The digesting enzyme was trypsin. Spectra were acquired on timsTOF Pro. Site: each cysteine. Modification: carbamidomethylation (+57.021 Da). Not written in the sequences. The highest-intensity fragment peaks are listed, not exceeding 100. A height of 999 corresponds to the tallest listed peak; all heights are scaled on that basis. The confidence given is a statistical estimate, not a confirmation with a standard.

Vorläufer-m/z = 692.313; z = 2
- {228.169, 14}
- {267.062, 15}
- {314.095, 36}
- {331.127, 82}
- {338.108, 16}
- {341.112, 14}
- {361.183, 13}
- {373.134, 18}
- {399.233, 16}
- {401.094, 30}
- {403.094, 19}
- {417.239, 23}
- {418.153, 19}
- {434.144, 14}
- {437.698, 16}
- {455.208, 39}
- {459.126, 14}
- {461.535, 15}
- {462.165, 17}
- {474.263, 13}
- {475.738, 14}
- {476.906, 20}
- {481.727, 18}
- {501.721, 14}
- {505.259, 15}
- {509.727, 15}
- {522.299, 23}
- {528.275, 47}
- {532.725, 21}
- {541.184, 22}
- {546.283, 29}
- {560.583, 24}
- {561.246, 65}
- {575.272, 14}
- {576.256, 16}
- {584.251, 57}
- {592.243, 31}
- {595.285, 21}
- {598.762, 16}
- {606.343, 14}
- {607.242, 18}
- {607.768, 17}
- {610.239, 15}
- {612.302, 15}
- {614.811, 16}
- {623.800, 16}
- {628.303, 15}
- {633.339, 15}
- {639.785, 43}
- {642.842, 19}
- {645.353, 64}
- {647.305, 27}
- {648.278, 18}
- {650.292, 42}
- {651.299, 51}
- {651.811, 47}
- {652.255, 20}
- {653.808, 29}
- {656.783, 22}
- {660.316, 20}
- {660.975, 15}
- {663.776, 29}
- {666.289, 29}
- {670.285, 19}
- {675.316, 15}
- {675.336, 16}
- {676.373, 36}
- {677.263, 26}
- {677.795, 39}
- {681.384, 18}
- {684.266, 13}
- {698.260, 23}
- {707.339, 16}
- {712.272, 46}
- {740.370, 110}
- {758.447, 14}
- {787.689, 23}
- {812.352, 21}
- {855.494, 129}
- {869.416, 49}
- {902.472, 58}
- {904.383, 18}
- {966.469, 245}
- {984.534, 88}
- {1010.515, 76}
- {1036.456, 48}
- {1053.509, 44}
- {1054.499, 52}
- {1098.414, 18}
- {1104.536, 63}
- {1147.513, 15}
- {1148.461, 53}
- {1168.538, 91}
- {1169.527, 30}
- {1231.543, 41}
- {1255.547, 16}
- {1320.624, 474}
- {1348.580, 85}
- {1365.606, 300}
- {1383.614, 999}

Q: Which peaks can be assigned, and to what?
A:
522.30: y4
740.37: y6 +AM[+15.9949]
869.42: y7 +E
966.47: y8 +P
1053.51: y9 +S
1168.54: y10 +D
331.13: b3 +SQD
418.15: b4 +S
676.37: y6-CH4SO
902.47: y8-CH4SO
1104.54: y10-CH4SO
576.26: y10-NH3++
639.79: y11-H2O++
314.10: b3-NH3
698.26: b7-NH3
660.32: precursor-CH4SO++
1383.61: precursor

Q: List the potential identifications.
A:
1) SQDSPEAM[+15.9949]AYLR | 0.99

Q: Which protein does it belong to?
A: Apolipoprotein B (apoba, A0A8C7U722, Oncorhynchus mykiss), residues 730 to 741; it is shared, with other genes numbering 1.

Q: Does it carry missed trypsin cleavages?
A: Count: 0.